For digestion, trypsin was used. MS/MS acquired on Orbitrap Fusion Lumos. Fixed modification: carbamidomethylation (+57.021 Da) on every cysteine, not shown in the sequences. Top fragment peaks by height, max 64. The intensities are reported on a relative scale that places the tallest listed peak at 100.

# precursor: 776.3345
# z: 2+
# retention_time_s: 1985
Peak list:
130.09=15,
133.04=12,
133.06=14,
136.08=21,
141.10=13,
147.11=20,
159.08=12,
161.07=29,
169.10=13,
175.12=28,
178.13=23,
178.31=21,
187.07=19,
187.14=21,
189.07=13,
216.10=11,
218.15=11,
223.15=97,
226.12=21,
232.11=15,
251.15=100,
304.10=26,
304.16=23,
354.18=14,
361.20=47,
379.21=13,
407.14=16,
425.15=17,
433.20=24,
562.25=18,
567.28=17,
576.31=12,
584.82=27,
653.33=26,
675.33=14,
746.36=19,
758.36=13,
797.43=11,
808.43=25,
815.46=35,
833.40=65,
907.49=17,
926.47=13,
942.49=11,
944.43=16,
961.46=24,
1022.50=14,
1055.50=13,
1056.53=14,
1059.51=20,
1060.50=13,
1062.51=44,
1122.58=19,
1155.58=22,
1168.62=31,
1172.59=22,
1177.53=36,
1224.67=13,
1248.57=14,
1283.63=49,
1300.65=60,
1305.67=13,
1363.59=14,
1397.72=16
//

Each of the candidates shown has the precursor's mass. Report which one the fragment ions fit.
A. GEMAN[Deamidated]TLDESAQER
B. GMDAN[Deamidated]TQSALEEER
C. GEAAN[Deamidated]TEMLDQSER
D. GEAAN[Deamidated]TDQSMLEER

B (GMDAN[Deamidated]TQSALEEER). b and y ions matched: 3 for A, 14 for B, 3 for C and 4 for D.

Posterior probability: 99%
Identified fragments: 161.07 (a2), 175.12 (y1), 189.07 (b2), 304.10 (b3), 304.16 (y2), 433.20 (y3), 562.25 (y4), 675.33 (y5), 746.36 (y6), 833.40 (y7), 944.43 (y8-NH3), 961.46 (y8), 1062.51 (y9), 1177.53 (y10), 1248.57 (y11), 1363.59 (y12)